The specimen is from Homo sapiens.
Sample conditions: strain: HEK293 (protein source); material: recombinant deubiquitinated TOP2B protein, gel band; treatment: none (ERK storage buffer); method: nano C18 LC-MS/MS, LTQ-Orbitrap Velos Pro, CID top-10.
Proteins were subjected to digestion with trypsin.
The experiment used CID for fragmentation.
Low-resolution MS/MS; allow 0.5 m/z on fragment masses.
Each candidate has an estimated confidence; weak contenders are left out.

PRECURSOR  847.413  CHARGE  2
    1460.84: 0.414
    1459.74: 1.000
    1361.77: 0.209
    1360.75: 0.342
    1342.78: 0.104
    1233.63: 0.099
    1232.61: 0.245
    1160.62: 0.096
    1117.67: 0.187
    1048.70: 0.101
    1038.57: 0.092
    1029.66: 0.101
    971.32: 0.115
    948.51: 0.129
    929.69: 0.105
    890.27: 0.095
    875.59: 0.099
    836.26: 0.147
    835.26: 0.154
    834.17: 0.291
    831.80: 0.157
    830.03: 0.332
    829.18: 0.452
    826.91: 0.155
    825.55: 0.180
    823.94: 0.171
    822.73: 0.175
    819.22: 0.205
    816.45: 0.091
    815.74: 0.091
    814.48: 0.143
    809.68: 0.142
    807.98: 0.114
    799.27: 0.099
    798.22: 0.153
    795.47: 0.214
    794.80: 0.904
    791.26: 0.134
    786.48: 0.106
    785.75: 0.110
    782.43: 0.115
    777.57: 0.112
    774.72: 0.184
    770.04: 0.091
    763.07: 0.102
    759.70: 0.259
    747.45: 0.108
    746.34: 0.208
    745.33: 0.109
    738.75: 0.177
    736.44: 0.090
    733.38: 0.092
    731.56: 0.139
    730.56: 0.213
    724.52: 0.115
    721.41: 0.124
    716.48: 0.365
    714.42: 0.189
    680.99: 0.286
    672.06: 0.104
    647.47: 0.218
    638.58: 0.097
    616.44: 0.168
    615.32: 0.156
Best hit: EDLAAFVEELDKVES (confidence 99%)
Molecular formula: C74H116N16O29; Intensity explained: 38%; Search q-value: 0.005; Protein's organism: Homo sapiens; Measured neutral mass: 1692.811 Da; Order not shown by the fragments: E1-F6, E9-L10
Peaks accounted for:
  948.51 y8
  647.47 b6
  746.34 b7
  875.59 b8
  1117.67 b10
  1232.61 b11
  1360.75 b12
  1459.74 b13
  794.80 b14(2+)
  716.48 y13-18(2+)
  1342.78 b12-18
  747.45 b7 isotope
  1233.63 b11 isotope
  1361.77 b12 isotope
  1460.84 b13 isotope